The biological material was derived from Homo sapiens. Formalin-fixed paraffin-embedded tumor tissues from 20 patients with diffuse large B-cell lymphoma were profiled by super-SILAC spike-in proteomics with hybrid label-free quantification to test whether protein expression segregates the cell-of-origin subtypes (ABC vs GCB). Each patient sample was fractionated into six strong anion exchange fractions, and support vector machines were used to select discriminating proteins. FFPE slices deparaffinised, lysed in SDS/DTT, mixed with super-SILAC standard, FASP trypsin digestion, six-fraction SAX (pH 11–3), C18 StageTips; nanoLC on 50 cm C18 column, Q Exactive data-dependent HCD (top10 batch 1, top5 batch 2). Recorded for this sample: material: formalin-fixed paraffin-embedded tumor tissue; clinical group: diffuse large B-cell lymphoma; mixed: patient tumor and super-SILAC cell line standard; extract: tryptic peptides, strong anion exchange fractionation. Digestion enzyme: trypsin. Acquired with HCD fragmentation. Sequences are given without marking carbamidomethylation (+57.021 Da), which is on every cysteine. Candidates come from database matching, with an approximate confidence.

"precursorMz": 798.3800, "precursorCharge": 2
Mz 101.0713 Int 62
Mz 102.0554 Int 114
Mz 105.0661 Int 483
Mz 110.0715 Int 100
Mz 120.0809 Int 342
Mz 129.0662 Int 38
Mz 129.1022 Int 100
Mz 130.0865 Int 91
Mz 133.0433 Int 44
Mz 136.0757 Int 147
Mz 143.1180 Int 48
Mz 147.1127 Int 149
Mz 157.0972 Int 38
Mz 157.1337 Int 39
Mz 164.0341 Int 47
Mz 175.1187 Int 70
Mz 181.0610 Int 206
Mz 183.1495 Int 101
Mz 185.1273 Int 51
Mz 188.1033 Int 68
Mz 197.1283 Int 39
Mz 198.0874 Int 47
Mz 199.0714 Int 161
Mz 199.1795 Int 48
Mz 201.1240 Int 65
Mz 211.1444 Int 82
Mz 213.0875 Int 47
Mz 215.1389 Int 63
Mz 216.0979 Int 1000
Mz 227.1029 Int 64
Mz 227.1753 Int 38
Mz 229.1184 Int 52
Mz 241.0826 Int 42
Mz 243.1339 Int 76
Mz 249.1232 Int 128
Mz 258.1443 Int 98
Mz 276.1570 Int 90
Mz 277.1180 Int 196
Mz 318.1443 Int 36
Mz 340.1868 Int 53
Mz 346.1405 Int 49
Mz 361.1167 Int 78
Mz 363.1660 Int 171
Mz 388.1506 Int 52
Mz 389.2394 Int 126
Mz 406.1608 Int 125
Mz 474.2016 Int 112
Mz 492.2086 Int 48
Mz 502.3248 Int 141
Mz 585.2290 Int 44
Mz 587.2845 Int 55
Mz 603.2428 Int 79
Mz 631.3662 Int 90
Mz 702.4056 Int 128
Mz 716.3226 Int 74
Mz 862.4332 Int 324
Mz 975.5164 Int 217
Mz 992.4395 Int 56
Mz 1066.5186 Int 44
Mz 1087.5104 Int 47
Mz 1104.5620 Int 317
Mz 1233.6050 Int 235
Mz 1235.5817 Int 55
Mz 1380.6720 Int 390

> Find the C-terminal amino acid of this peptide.
Lysine [K].

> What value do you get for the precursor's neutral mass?
1594.745 Da, where the mass equals 2 times (m/z − 1.00728).

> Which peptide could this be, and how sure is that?
- SQFEELCAELLQ(deam)K | 99%

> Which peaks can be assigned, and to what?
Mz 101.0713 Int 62 imm Q
Mz 102.0554 Int 114 imm E
Mz 105.0661 Int 483 ?
Mz 110.0715 Int 100 ?
Mz 120.0809 Int 342 imm F
Mz 129.0662 Int 38 ?
Mz 129.1022 Int 100 y1-18
Mz 130.0865 Int 91 y1-17
Mz 133.0433 Int 44 imm C(cam)
Mz 136.0757 Int 147 ?
Mz 143.1180 Int 48 ?
Mz 147.1127 Int 149 y1
Mz 157.0972 Int 38 ?
Mz 157.1337 Int 39 ?
Mz 164.0341 Int 47 ?
Mz 175.1187 Int 70 ?
Mz 181.0610 Int 206 ?
Mz 183.1495 Int 101 ?
Mz 185.1273 Int 51 ?
Mz 188.1033 Int 68 a2
Mz 197.1283 Int 39 ?
Mz 198.0874 Int 47 b2-18
Mz 199.0714 Int 161 b2-17
Mz 199.1795 Int 48 internal LL-28
Mz 201.1240 Int 65 ?
Mz 211.1444 Int 82 ?
Mz 213.0875 Int 47 ?
Mz 215.1389 Int 63 internal EL-28
Mz 216.0979 Int 1000 b2
Mz 227.1029 Int 64 ?
Mz 227.1753 Int 38 internal LL
Mz 229.1184 Int 52 ?
Mz 241.0826 Int 42 ?
Mz 243.1339 Int 76 internal EL
Mz 249.1232 Int 128 internal FE-28
Mz 258.1443 Int 98 y2-18
Mz 276.1570 Int 90 y2
Mz 277.1180 Int 196 internal FE
Mz 318.1443 Int 36 ?
Mz 340.1868 Int 53 ?
Mz 346.1405 Int 49 b3-17
Mz 361.1167 Int 78 internal CAE
Mz 363.1660 Int 171 b3
Mz 388.1506 Int 52 internal FEE-18
Mz 389.2394 Int 126 y3
Mz 406.1608 Int 125 internal FEE
Mz 474.2016 Int 112 b4-18
Mz 492.2086 Int 48 b4
Mz 502.3248 Int 141 y4
Mz 585.2290 Int 44 ?
Mz 587.2845 Int 55 ?
Mz 603.2428 Int 79 b5-18
Mz 631.3662 Int 90 y5
Mz 702.4056 Int 128 y6
Mz 716.3226 Int 74 b6-18
Mz 862.4332 Int 324 y7
Mz 975.5164 Int 217 y8
Mz 992.4395 Int 56 ?
Mz 1066.5186 Int 44 ?
Mz 1087.5104 Int 47 ?
Mz 1104.5620 Int 317 y9
Mz 1233.6050 Int 235 y10
Mz 1235.5817 Int 55 ?
Mz 1380.6720 Int 390 y11

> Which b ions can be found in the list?
b2, b3 and b4.